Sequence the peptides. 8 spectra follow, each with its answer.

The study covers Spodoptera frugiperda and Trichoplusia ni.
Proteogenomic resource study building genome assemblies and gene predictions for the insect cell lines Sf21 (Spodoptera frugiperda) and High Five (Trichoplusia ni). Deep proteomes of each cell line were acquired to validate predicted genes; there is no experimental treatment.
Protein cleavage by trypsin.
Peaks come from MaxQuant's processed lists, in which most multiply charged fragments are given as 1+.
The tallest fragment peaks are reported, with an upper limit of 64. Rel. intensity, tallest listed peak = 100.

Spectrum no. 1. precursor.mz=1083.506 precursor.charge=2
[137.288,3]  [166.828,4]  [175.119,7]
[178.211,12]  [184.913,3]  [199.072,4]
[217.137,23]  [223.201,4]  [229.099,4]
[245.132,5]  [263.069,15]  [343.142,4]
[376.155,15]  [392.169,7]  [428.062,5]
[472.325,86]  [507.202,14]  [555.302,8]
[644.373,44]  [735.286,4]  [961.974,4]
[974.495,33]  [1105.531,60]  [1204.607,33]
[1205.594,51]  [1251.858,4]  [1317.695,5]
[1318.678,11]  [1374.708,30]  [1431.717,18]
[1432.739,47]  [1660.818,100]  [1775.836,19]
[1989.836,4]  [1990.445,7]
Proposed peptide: MLM(+15.99)DPMGGIVMTNDGN(+0.98)AILR, 95%
Share of listed intensity explained: 59%
Peak identities: 175.119: y1, 217.137: a2, 229.099: int PM, 245.132: b2, 263.069: int M(+15.99)D, 343.142: int PMGG, 376.155: int LM(+15.99)D, 392.169: b3, 472.325: y4, 507.202: b4, 644.373: y6, 735.286: b6, 974.495: y9, 1105.531: y10, 1204.607: y11, 1317.695: y12, 1374.708: y13, 1431.717: y14

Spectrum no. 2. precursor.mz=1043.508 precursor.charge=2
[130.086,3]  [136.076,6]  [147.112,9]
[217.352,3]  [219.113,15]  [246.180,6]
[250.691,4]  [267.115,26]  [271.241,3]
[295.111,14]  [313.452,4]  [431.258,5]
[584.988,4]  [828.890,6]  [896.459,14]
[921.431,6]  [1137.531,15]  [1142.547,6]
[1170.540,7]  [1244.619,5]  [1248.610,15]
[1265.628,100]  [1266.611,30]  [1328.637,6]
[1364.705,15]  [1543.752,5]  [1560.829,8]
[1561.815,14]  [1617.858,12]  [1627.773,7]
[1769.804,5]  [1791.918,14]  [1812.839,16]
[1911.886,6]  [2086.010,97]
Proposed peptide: YMSSGPVVPMVWEGLNAVK + a sodium ion in place of a proton (+21.982 Da) (site open), 90%
Peak identities: 130.086: y1-17, 136.076: Y immonium, 147.112: y1, 246.180: y2, 267.115: a2, 295.111: b2, 431.258: y4, 896.459: y17^2+, 921.431: y8-17, 1248.610: y11-17, 1265.628: y11, 1364.705: y12, 1560.829: y14, 1617.858: y15, 1769.804: b16, 1791.918: y17, 2086.010: p

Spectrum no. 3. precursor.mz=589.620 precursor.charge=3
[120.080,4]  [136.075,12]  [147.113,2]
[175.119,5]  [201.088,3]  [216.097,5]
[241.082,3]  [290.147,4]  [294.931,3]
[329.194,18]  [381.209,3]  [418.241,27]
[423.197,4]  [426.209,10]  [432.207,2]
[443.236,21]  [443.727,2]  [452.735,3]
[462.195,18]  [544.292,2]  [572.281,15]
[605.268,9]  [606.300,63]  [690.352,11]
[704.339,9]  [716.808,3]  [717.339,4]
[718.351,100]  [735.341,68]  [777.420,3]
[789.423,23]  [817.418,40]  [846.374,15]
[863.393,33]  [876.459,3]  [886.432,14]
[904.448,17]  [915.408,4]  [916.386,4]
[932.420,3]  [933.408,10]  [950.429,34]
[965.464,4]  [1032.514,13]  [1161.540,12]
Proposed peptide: IFRN(+0.98)GEVSQEYNGPR, 90%
Share of listed intensity explained: 83% | Protein: Protein disulfide-isomerase (LOC113501793, A0A7E5WEJ6) | Location: 103-117
Peak identities: 120.080: F immonium, 136.075: Y immonium, 175.119: y1, 216.097: int SQ, 329.194: y3, 423.197: y7-18^2+, 426.209: y4-17, 432.207: y7^2+, 443.236: y4, 443.727: b8-18^2+, 452.735: b8^2+, 572.281: b5-17, 606.300: y5, 717.339: y6-18, 718.351: b6, 735.341: y6, 789.423: a7, 817.418: b7, 846.374: y7-17, 863.393: y7, 876.459: a8, 886.432: b8-18, 904.448: b8, 932.420: y8-18, 933.408: y8-17, 950.429: y8, 1032.514: b9, 1161.540: b10

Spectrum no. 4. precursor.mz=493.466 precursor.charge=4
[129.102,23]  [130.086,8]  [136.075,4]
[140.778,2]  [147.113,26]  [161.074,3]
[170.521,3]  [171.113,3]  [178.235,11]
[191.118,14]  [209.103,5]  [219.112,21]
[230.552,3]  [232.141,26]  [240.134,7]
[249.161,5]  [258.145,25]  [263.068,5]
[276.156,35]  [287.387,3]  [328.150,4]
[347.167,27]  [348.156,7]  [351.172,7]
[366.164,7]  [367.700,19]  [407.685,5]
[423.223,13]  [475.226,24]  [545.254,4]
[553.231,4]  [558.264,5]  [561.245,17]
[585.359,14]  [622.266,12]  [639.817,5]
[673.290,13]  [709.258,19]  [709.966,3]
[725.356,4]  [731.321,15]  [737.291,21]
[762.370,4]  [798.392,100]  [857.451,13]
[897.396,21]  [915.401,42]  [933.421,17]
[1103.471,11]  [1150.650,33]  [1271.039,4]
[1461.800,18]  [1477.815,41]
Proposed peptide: AHHAQGETTMGLDM(+15.99)QN(+0.98)GR, 99%
Share of listed intensity explained: 32%
Peak identities: 209.103: b2, 232.141: y2, 328.150: b3-18, 347.167: y3, 366.164: b7^2+, 407.685: b8-18^2+, 475.226: y4, 545.254: b5, 558.264: y5-64, 561.245: b11^2+, 622.266: y5, 673.290: y6-64, 731.321: b7, 737.291: y6, 915.401: b9-18, 933.421: b9, 1103.471: b11-18

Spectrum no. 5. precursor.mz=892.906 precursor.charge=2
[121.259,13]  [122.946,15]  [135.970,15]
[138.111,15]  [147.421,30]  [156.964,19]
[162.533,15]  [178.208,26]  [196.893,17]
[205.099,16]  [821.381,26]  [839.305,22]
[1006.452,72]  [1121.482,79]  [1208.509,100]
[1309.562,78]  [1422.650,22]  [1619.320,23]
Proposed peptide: FGASLTSN(+0.98)NAGTSTGEGGR, 90%
Share of listed intensity explained: 65% | Protein: HECT-type E3 ubiquitin transferase (LOC113492745, A0A7E5VD20) | Location: 1799-1817
Peak identities: 205.099: b2, 821.381: y9, 1006.452: y11, 1121.482: y12, 1208.509: y13, 1309.562: y14, 1422.650: y15

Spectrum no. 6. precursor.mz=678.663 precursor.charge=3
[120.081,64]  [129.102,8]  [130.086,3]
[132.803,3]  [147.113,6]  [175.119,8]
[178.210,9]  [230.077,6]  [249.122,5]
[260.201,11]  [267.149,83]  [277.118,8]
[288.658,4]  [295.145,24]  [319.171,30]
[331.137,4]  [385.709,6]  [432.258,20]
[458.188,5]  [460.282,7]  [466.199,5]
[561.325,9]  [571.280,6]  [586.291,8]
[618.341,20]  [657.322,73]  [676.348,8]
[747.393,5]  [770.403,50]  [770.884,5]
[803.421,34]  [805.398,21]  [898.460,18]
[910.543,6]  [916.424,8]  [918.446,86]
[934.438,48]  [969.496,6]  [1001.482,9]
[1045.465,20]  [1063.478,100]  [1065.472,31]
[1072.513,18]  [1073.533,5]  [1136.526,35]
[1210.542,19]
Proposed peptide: KADAEAAIQAM(+15.99)N(+0.98)GQWLGSR, 99%
Share of listed intensity explained: 47%
Peak identities: 175.119: y1, 249.122: b5-18^2+, 319.171: y3, 385.709: b8^2+, 432.258: y4, 586.291: b6, 618.341: y5, 657.322: b7, 770.403: b8, 803.421: y7, 898.460: b9, 918.446: y8, 969.496: b10, 1001.482: y9-64, 1065.472: y9, 1072.513: y10-64, 1136.526: y10

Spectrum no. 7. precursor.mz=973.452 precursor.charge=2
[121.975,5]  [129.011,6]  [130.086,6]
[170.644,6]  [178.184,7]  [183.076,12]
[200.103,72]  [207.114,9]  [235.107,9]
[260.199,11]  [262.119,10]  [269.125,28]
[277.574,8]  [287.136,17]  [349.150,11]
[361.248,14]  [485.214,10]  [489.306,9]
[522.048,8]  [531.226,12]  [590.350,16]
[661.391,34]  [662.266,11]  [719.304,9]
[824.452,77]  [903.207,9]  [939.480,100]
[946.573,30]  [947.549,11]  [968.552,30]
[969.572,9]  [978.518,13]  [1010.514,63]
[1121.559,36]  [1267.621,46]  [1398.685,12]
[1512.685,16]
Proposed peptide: AQSFNMEQAN(+0.98)YATQTLK, 99%
Share of listed intensity explained: 78%
Peak identities: 130.086: y1-17, 183.076: b2-17, 200.103: b2, 207.114: int SF-28, 235.107: int SF, 260.199: y2, 262.119: int FN, 269.125: b3-18, 287.136: b3, 349.150: int SFN, 361.248: y3, 489.306: y4, 531.226: b5-17, 590.350: y5, 661.391: y6, 662.266: b6-17, 824.452: y7, 939.480: y8, 1010.514: y9, 1121.559: y10-17, 1267.621: y11, 1512.685: y13

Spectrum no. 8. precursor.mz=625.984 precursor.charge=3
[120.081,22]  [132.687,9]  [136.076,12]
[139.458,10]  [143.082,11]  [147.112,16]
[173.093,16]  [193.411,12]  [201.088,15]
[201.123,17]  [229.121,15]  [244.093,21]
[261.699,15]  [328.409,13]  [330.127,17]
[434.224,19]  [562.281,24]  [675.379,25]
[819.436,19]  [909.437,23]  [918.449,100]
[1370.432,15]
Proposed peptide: AATTIAEEAVDQLQASEK as its M+1 isotope, 90%
Share of listed intensity explained: 59%
Peak identities: 143.082: b2, 147.112: y1, 173.093: y3-18^2+, 201.088: int AE, 244.093: int DQ, 330.127: int AEE, 434.224: y4, 562.281: y5, 675.379: y6, 918.449: y8